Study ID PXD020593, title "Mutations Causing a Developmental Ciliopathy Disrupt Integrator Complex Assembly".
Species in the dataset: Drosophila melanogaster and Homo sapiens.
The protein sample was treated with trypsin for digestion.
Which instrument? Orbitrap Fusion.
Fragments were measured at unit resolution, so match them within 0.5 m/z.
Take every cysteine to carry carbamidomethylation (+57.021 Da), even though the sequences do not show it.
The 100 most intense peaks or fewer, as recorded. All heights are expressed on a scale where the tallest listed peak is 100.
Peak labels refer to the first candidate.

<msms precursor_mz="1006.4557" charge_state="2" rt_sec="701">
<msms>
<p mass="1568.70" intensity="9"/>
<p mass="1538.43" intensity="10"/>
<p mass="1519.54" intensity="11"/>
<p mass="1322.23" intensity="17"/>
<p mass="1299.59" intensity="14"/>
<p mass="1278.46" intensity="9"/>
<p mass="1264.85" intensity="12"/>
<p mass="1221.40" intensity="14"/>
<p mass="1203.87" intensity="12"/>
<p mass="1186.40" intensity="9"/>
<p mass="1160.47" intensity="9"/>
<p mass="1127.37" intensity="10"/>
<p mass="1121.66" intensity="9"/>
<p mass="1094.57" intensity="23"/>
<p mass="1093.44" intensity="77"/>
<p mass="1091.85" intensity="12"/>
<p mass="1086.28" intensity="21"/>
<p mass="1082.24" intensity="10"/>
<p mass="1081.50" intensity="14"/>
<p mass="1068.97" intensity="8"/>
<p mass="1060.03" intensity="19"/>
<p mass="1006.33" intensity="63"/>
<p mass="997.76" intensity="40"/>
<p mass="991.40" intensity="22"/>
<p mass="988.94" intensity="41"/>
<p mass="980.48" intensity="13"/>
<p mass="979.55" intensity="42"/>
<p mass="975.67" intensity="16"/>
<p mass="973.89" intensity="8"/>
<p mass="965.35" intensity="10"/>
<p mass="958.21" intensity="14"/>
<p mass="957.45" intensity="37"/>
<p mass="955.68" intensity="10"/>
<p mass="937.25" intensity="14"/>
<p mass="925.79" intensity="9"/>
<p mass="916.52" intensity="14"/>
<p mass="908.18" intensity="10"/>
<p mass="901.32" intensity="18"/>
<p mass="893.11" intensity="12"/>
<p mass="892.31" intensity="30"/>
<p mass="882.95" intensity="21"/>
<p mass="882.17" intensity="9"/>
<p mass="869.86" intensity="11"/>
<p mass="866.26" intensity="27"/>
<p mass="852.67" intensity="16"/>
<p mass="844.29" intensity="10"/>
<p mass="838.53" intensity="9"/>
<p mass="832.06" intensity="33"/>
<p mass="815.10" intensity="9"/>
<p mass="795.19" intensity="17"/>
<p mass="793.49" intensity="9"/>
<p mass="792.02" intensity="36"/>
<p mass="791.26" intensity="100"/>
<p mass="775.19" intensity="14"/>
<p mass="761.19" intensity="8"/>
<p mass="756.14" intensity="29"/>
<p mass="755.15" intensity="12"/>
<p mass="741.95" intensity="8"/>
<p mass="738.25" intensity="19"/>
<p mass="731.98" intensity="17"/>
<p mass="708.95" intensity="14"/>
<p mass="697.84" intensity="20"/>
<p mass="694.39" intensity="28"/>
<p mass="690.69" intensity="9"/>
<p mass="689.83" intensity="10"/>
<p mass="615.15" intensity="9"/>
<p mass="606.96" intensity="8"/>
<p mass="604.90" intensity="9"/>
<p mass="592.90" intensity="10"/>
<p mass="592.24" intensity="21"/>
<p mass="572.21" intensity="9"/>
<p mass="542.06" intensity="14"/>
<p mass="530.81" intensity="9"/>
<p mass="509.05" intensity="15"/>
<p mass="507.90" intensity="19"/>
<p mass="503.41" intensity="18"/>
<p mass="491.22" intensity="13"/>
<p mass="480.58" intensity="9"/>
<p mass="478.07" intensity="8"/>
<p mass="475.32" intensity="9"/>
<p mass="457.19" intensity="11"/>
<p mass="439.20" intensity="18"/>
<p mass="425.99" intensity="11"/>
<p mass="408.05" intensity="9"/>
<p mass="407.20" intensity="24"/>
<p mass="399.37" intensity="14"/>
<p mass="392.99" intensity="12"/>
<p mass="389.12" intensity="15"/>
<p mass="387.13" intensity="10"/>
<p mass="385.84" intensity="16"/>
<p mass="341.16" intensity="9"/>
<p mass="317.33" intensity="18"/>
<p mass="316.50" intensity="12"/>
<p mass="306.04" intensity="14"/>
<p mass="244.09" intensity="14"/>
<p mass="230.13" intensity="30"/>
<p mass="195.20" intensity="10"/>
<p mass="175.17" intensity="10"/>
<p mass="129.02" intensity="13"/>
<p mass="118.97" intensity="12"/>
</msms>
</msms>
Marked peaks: 175.17 = y1, 306.04 = y2, 407.20 = y3, 478.07 = y4, 892.31 = y8, 1093.44 = y10, 230.13 = b2, 389.12 = y3-H2O, 387.13 = b4-NH3, 457.19 = b5-H2O, 572.21 = b6-NH3, 901.32 = b9-H2O, 791.26 = y7 or b8, 1221.40 = y11 or b12, 997.76 = prec-H2O 2+, 408.05 = y3 isotope, 893.11 = y8 isotope, 1094.57 = y10 isotope
Sequence: TQSSANTTQSNTPESATMR
Estimated confidence: secure
Bond coverage: 7 of 18; Species: Drosophila melanogaster